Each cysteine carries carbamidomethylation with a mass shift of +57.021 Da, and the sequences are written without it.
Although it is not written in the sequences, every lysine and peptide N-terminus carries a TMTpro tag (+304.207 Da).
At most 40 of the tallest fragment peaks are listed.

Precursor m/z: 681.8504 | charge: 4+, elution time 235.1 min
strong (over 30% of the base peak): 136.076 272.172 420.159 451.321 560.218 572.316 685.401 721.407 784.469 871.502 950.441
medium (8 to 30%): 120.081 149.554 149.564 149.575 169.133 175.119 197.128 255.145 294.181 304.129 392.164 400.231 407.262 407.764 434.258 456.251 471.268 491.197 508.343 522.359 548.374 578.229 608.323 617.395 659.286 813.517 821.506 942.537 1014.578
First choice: EATNDDPWGPSGQLMGEIAK (fairly confident)
Formula: C106[13C]14H188N26[15N]4O39S
Error: +0.1 ppm
Matched intensity: 12%
Bond coverage: 5 of 19
Protein: Clathrin interactor 1 (Clint1, Q99KN9)
Organism: Mus musculus
Measured neutral mass: 2723.372 Da
Residues whose order the peaks leave open: A2-D6, P7-M15, G16-I18
Labelled peaks: 451.321 [y1+]; 950.441 [b6+]; 522.359 [y2+]; 821.506 [y5+]; 434.258 [b1+]

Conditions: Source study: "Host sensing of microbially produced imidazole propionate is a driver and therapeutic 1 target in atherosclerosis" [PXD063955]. Biological source: Mus musculus. The study tests whether the microbial metabolite imidazole propionate (ImP) drives atherosclerosis through the imidazoline-1 receptor in myeloid cells. Mouse bone marrow-derived macrophages and embryonic fibroblasts were treated in vitro with or without ImP (10 µM), with or without the receptor antagonist AGN192403, for 3 h, then analysed by proteomics and phosphoproteomics. The proteins underwent trypsin digestion. Instrument = Orbitrap Fusion; fragmentation = HCD.